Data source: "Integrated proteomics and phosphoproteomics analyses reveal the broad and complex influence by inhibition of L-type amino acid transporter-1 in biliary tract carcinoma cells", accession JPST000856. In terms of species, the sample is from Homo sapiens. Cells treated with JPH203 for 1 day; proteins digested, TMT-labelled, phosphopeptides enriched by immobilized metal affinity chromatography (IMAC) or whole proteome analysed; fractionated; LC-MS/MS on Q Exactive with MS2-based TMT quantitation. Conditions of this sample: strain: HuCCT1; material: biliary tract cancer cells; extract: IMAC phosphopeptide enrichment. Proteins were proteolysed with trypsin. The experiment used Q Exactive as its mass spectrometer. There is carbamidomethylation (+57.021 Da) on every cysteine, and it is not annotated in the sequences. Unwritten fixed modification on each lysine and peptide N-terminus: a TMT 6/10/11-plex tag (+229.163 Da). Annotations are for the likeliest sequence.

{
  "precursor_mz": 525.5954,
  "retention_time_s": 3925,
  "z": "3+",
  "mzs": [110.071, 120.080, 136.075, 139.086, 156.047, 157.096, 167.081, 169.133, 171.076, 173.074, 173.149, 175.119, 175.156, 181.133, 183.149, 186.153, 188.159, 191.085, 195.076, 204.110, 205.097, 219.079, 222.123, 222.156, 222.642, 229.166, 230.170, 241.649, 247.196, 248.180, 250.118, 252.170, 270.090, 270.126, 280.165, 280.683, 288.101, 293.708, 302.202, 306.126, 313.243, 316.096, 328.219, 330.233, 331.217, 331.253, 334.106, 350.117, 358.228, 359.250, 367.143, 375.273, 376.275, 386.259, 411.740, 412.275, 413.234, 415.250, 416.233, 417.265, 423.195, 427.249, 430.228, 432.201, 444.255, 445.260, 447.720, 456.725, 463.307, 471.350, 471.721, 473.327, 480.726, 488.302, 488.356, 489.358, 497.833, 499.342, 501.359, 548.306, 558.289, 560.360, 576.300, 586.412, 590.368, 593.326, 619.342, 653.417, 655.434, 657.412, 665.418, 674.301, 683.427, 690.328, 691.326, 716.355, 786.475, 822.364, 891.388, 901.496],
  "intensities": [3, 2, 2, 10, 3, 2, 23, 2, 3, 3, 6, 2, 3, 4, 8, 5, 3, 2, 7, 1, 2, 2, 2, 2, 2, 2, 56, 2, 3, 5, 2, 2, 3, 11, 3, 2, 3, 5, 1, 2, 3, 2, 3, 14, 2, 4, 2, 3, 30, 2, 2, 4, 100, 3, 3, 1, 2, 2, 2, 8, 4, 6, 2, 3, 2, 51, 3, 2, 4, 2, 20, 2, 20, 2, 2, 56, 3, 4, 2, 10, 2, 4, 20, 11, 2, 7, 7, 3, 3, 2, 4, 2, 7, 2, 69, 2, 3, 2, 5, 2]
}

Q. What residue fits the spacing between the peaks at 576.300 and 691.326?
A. The gap comes to 115.026. The residue that fits is aspartate (D), residue mass 115.027.

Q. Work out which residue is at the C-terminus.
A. The residue is lysine (K).

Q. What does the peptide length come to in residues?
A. A total of 9 residues.

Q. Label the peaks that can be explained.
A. 191.085 -> internal SM-CO | 219.079 -> internal SM | 230.170 -> intact tag | 293.708 -> y3 2+ | 316.096 -> internal SMD-H2O | 328.219 -> y4-H3PO4 2+ | 330.233 -> a1 | 334.106 -> internal SMD | 358.228 -> b1 | 359.250 -> y1-NH3 | 376.275 -> y1 | 417.265 -> a2 | 427.249 -> b2-H2O | 445.260 -> b2 | 471.350 -> y2-H2O | 489.358 -> y2 | 548.306 -> a3 | 558.289 -> b3-H2O | 576.300 -> b3 | 586.412 -> y3 | 655.434 -> y4-H3PO4 | 674.301 -> b4-NH3 | 691.326 -> b4 | 786.475 -> y5-H3PO4 | 822.364 -> b5 | 891.388 -> b6-H3PO4 | 901.496 -> y6-H3PO4

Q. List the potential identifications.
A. QSMDMS[Phospho]PIK [high, 99%]

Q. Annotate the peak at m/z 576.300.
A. The ion b3 accounts for m/z 576.300: the first 3 residues (QSM), charge 1+.

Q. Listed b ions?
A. b1, b2, b3, b4 and b5.

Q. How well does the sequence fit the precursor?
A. Taking 525.5956 as the calculated m/z, the error equals -0.5 ppm.